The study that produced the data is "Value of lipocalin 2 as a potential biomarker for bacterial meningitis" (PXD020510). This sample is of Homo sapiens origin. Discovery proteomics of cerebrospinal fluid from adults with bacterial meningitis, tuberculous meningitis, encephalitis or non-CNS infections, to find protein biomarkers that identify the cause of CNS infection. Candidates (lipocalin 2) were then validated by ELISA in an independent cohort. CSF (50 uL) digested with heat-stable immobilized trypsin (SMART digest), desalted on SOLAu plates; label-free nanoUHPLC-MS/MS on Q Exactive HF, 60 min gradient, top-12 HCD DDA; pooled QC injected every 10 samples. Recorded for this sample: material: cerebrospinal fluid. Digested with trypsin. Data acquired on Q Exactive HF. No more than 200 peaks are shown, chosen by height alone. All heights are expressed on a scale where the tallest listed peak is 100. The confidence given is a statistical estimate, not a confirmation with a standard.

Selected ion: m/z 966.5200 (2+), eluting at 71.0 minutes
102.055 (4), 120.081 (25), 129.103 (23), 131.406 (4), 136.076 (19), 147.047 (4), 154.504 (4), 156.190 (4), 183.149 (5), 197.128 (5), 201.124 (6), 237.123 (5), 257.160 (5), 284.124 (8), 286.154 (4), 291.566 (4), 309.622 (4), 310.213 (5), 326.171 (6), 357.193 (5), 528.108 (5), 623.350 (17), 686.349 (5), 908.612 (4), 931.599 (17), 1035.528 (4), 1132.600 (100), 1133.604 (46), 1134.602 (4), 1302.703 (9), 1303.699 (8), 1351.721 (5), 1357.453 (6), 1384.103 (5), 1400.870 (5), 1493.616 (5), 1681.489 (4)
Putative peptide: ITEVWGIPSPIDTVFTR isolated at M+1
Conf.: strong, 90%
Modifications: none | Molecular formula: C90H139N21O26 | Explained intensity: 61% | Bonds covered: 4 of 16 | Neutral mass: 1931.025 Da (M+1 peak)
Annotation:
imm E	102.055
imm F	120.081
b2-H2O	197.128
int(TV)	201.124
int(VW)	286.154
b3-H2O	326.171
int(WGI)	357.193
y5	623.350
b6	686.349
y10	1132.600
y10 M+1	1133.604
y10 M+2	1134.602
y12	1302.703
y12 M+1	1303.699